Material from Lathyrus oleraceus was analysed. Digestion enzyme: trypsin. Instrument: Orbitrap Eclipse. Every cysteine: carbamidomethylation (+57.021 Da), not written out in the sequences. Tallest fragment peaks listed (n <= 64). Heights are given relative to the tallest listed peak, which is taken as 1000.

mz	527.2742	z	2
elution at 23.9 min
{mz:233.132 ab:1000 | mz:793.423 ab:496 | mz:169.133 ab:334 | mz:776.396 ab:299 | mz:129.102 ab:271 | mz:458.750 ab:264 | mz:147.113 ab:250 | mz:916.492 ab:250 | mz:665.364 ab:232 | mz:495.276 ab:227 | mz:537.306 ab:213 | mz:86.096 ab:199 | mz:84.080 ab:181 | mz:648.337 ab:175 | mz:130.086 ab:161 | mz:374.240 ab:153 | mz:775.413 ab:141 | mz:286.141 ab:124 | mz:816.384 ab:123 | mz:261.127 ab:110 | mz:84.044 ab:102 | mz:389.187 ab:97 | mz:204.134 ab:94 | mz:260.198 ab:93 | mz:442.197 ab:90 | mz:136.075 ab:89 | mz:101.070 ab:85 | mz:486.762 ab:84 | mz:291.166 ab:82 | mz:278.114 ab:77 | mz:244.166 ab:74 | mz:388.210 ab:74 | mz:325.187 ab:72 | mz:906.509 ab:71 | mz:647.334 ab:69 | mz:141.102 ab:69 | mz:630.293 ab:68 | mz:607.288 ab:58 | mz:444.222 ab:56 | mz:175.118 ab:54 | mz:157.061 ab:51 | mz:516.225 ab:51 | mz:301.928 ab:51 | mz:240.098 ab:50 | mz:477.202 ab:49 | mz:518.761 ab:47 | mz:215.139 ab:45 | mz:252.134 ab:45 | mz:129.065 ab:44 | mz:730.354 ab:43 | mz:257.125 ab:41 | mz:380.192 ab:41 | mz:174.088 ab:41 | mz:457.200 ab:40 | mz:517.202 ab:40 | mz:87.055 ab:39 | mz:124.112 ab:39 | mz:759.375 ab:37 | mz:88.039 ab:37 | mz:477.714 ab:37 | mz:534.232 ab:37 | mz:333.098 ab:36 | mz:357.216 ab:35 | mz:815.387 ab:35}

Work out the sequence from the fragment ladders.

Precursor m/z 527.2742, charge 2+, neutral mass 1052.534 Da.

With water plus a proton (19.018) as the starting point, the y ladder from the C-terminus reads:
y1 147.113: +128.095 = K
y2 260.198: +113.085 = L/I
y3 374.240: +114.042 = N
y4 537.306: +163.066 = Y
y5 665.364: +128.058 = Q
y6 793.423: +128.059 = Q
y7 906.509: +113.086 = L/I
Difference between MH+ and the last y ion: 147.03 = M(+15.99)

b ladder from the N-terminus, baseline proton = 1.007:
b2 261.127: +260.120 = a gap, perhaps L/I + M(+15.99), or P + Y
b3 389.187: +128.060 = Q

Peptide matched to the spectrum: M[Oxidation]IQQYNIK, computed mass 1052.532 Da. The steps do not tell L from I, so the letters chosen there are not shown by the ladders.

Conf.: secure
Fragment assignments: imm Q-NH3 84.044 | imm K-NH3 84.080 | imm L/I 86.096 | imm N 87.055 | imm Q 101.070 | y1-H2O+ 129.102 | y1-NH3+ 130.086 | imm Y 136.075 | y1+ 147.113 | a2+ 233.132 | internal QQ 257.125 | y2+ 260.198 | b2+ 261.127 | internal YN 278.114 | b3-CH4SO+ 325.187 | y3-NH3+ 357.216 | y3+ 374.240 | b3+ 389.187 | parent-CH4SO++ 495.276 | parent-NH3++ 518.761 | internal QQYN 534.232 | y4+ 537.306 | y5-NH3+ 648.337 | y5+ 665.364 | b6-CH4SO+ 730.354 | y6-NH3+ 776.396 | y6+ 793.423 | y7+ 906.509